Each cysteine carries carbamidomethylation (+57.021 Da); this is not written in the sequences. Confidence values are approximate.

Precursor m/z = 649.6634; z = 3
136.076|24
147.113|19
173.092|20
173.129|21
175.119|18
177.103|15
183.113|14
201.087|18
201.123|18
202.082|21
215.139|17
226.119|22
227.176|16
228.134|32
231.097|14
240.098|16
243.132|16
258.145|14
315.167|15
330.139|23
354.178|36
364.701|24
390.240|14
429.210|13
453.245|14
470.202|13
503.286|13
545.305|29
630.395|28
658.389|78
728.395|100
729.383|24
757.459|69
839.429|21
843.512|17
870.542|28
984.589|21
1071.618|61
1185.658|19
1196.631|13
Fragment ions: y1+ +K at 147.113; y4+ +QVE at 503.286; y6+ +PQ at 728.395; y6++ at 364.701; b2+ +EA at 201.087; y2-H2O+ at 258.145; y7-NH3+ at 839.429; a2+ at 173.092; int(QPQ) at 354.178; int(PQQV) at 453.245
Assignment: EAFASLELTEQPQQVEK
ID confidence: probable, 90%
Mods: none
Chemical formula: C85H135N21O31
Monoisotopic mass: 1945.9633 Da
Precursor mass error: +2.6 ppm
Explained intensity: 28%
Bond coverage: 4 of 16
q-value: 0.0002
Protein: Nucleolar protein 16 (CELE_F49E2.5, A0A4V0IKJ7)
Species: Caenorhabditis elegans
Measured neutral mass: 1945.968 Da
Looks chimeric with: INSNLVLEQLR, 2+, precursor 649.88. Ions: y1+ at 175.119; b2+ at 228.134; b3+ at 315.167; b4+ at 429.210; y4+ at 545.305; y5+ at 658.389; y6+ at 757.459; y7+ at 870.542; y8+ at 984.589; y9+ at 1071.618; y10+ at 1185.658

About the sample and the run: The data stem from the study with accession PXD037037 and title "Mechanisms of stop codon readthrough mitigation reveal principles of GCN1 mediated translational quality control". The study covers Caenorhabditis elegans and Homo sapiens. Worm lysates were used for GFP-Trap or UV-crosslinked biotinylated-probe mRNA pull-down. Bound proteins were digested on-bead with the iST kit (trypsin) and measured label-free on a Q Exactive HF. The peptides result from digestion with trypsin. Precursors were fragmented using HCD; instrument: Q Exactive HF.